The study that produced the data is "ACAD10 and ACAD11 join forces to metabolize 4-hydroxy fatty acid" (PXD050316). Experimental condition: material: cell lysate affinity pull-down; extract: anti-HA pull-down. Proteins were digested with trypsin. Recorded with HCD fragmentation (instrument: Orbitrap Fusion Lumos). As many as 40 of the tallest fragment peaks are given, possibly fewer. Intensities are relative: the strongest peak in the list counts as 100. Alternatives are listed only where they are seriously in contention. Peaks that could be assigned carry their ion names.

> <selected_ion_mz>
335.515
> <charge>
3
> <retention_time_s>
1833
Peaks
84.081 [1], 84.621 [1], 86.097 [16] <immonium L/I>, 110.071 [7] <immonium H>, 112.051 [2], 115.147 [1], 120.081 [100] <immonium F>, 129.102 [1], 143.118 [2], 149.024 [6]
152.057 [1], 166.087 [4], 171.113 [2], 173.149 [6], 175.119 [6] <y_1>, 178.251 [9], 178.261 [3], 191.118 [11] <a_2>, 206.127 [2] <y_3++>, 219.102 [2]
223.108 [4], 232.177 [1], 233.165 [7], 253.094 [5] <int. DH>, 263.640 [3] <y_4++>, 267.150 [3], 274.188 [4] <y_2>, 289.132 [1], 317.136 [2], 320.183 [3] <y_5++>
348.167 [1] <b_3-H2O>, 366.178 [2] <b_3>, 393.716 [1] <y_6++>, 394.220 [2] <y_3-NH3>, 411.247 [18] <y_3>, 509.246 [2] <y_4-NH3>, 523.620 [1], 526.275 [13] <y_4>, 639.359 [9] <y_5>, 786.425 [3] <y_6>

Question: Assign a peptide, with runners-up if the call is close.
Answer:
#1 AFFLDHVR - 0.99